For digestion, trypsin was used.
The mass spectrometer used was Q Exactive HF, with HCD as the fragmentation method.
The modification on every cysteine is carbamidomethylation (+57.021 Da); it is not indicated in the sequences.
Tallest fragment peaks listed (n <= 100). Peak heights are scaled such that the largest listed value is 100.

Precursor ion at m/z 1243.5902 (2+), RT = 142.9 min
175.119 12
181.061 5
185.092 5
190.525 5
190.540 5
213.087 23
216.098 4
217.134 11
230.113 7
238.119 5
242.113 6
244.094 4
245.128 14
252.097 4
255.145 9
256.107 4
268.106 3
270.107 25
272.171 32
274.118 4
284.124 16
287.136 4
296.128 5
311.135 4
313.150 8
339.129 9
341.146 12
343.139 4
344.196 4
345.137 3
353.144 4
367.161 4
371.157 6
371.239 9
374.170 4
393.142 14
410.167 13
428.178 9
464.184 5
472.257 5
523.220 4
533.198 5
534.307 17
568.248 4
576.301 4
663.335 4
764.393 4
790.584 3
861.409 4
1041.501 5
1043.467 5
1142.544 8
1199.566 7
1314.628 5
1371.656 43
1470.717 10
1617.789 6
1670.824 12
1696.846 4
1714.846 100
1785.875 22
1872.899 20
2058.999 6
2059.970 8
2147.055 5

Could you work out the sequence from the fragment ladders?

Since the precursor at m/z 1243.5902 has charge 2+, its neutral mass is 2485.166 Da.

Starting from water plus a proton (19.018), the y series reads from the C-terminus:
y1 175.119: +156.101 = R
y2 272.171: +97.052 = P
y3 371.239: +99.068 = V
y4 534.307: +163.068 = Y
y5 663.335: +129.028 = E
y6 764.393: +101.058 = T
y8 1041.501: +277.108 = possibly N + Y
y9 1142.544: +101.043 = T
y11 1314.628: +172.084 = possibly A + T
y12 1371.656: +57.028 = G
y13 1470.717: +99.061 = V
y14 1617.789: +147.072 = F
y15 1714.846: +97.057 = P
y16 1785.875: +71.029 = A
y17 1872.899: +87.024 = S
From the final y ion to the whole peptide (MH+): 613.27 = a stretch that the mass alone does not identify

b ions read from the N-terminal end; the starting point is a proton (1.007):
b 270.107: +269.100 = a stretch that the mass alone does not identify
b 341.146: +71.039 = A
b 428.178: +87.032 = S

Given the precursor mass, the b ion at 428.178 and the y ion at 1872.899 break bonds that are 186.10 apart: W

Putting the steps together: [gap 269.100]ASWSAPFVG[gap 172.084]T[gap 277.108]TEYVPR. This is not a full sequence.

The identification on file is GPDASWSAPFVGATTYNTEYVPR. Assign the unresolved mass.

GPD accounts for the 269.100 gap (calc. 269.101).
AT accounts for the 172.084 gap (calc. 172.085).
YN accounts for the 277.108 gap (calc. 277.106).
Peptide mass: 2485.155 Da (calculated).

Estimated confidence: 0.99
Assigned peaks: 175.119 -> y1+; 185.092 -> PD-CO internal; 213.087 -> PD internal; 216.098 -> NT internal; 217.134 -> PF-CO internal; 230.113 -> GAT internal; 242.113 -> a3+; 245.128 -> PF internal; 252.097 -> b3-H2O+; 255.145 -> y2-NH3+; 256.107 -> SW-H2O internal; 270.107 -> b3+; 272.171 -> y2+; 274.118 -> SW internal; 284.124 -> PDA internal; 313.150 -> a4+; 341.146 -> b4+; 344.196 -> PFV internal; 345.137 -> NTE internal; 371.157 -> PDAS internal; 371.239 -> y3+; 410.167 -> b5-H2O+; 428.178 -> b5+; 472.257 -> PFVGA internal; 534.307 -> y4+; 663.335 -> y5+; 764.393 -> y6+; 861.409 -> y7-NH3+; 1041.501 -> y8+; 1142.544 -> y9+; 1314.628 -> y11+; 1371.656 -> y12+; 1470.717 -> y13+; 1617.789 -> y14+; 1696.846 -> y15-H2O+; 1714.846 -> y15+; 1785.875 -> y16+; 1872.899 -> y17+; 2058.999 -> y18+